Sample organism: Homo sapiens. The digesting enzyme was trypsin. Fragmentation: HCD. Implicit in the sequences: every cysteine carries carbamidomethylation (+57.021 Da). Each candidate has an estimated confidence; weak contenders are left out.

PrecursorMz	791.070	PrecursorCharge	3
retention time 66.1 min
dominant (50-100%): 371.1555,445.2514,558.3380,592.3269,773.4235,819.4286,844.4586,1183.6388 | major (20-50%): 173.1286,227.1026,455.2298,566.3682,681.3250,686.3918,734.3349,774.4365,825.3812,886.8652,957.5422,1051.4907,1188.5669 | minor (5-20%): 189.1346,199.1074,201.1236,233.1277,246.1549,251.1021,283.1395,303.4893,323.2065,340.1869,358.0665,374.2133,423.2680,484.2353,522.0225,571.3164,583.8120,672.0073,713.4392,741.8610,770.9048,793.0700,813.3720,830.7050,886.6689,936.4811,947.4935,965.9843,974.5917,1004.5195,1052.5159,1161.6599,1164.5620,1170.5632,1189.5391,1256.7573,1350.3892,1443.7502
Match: YSIPTGDPPPYPEIASQLAQGR[+14.0157] - confident
Chemical formula: C107H163N27O34 | Cleavages seen: 15 of 21 | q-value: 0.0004 | Taxon: Homo sapiens | Residues the ladder does not order: Y1-S2, P4-D7, P10-Y11, P12-E13
Explained peaks:
- 173.13: internal SI-CO
- 189.13: y1
- 199.11: internal PT
- 201.12: internal SI
- 227.10: internal PE
- 246.15: y2
- 251.10: b2
- 340.19: internal PEI
- 371.16: internal PTGD
- 374.21: y3
- 445.25: y4
- 455.23: internal PPPY
- 558.34: y5
- 583.81: y11-NH3 2+
- 592.33: y11 2+
- 681.33: internal PPPYPE
- 686.39: y6
- 734.33: b7
- 770.90: y14 2+
- 773.42: y7
- 813.37: b8-H2O
- 819.43: y15 2+
- 844.46: y8
- 957.54: y9
- 1004.52: y19 2+
- 1183.64: y11
- 1188.57: b11
- 1443.75: y13